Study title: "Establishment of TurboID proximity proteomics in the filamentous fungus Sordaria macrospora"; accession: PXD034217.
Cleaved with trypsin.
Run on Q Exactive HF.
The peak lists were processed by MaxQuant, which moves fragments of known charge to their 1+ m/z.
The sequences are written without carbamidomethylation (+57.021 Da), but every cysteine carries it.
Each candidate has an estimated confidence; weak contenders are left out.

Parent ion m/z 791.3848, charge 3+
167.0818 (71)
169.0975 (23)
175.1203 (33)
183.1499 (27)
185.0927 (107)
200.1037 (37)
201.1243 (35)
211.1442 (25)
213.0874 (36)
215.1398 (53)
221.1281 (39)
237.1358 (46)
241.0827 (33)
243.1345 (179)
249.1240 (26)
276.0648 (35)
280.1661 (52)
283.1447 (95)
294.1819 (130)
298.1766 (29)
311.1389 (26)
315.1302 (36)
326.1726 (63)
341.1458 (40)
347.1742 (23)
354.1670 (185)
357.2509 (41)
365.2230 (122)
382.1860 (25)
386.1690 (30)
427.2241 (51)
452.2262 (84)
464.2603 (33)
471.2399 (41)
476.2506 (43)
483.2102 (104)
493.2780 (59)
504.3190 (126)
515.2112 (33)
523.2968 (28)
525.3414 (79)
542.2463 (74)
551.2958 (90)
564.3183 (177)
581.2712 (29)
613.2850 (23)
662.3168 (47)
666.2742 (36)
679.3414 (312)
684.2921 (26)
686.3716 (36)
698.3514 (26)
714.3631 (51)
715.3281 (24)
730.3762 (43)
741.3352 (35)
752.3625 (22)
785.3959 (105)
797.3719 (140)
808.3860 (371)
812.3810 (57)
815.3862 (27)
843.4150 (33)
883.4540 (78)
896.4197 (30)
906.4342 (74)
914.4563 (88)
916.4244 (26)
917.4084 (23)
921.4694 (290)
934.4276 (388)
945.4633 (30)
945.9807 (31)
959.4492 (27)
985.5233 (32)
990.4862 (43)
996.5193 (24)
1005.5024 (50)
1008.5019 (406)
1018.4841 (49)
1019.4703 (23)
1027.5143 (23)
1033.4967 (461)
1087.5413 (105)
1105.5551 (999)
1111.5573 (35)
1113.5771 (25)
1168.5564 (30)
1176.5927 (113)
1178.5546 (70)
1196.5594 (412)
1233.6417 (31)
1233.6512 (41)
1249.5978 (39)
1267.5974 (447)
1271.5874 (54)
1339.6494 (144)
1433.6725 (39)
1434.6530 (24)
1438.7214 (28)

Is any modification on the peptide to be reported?
Yes, modified as follows: cyclisation to pyroglutamate on the N-terminus.

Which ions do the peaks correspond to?
y2 294.18
y3 365.22
y4 493.28
y5 564.32
y6 679.34
y7 808.39
y8 921.47
y9 1008.50
y10 1105.56
y11 1176.59
y12 1339.65
y13 1438.72
b2 241.08
b3 354.17
b4 483.21
b7 797.37
b8 934.43
b9 1033.50
b10 1196.56
b11 1267.60
y4-NH3 476.25
y6-NH3 662.32
y9-H2O 990.49
y10-H2O 1087.54
b6-H2O 666.27
b8-H2O 916.42
b8-NH3 917.41
b10-H2O 1178.55
b11-H2O 1249.60
b13-H2O 1433.67
b13-NH3 1434.65
a2 213.09
a3 326.17
a8 906.43
a9 1005.50
int(PS-H2O) 167.08
int(AP) 169.10
int(PS) 185.09
int(AQ) 200.10
int(SL) 201.12
int(EL-CO) 215.14
int(HV) 237.14
int(EL) 243.13
int(PSL-H2O) 280.17
int(PSL) 298.18
int(DAQ) 315.13
int(QAF) 347.17
int(DAQA) 386.17
int(SNLH) 452.23
int(NLHV) 464.26
int(HVYA) 471.24
int(PSLED) 542.25
int(PSLEDA) 613.29

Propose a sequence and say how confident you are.
[Gln->pyro-Glu]-QELESNLHVYAPSLEDAQAFK, probability 99%

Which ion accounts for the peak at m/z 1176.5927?
At m/z 1176.5927: y11, corresponding to the last 11 residues (APSLEDAQAFK), charge 1+.

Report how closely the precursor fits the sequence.
Against the calculated m/z of 791.3850, the error is -0.3 ppm.

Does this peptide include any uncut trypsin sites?
Missed cleavages: none.